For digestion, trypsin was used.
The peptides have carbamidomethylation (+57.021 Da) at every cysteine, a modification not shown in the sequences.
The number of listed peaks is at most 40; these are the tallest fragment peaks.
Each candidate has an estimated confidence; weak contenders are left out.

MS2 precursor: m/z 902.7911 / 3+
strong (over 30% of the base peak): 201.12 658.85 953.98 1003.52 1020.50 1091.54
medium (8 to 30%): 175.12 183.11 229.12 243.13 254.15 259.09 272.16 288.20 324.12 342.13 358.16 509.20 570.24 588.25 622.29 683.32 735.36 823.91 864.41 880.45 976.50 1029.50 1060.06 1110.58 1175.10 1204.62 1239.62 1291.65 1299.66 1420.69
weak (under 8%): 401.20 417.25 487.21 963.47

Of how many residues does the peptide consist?
It has 23 residues.

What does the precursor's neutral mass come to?
2705.351 Da, the result of (m/z minus 1.00728) times 3.

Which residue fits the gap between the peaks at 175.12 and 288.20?
Difference 113.08, in line with leucine or isoleucine (L/I) (residue mass 113.08).

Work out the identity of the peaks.
658.85,y11++
201.12,a2
1003.52,y17++
953.98,y16++
288.20,y2
976.50,y8
880.45,y15++
1060.06,y18++
570.24,b5-H2O
229.12,b2
1110.58,y19++
358.16,b3
1299.66,y11-NH3
1175.10,y20++
1239.62,y21++
175.12,y1
823.91,y14++
683.32,b6-H2O
259.09,internal-EE
588.25,b5
243.13,internal-IE
417.25,y3
487.21,b4

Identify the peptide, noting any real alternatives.
DIEETIVFLQSDPSRPAYVEEIR, 99%

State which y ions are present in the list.
y1, y2, y3, y8, y11, y14, y15, y16, y17, y18, y19, y20 and y21.

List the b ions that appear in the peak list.
b2, b3, b4 and b5.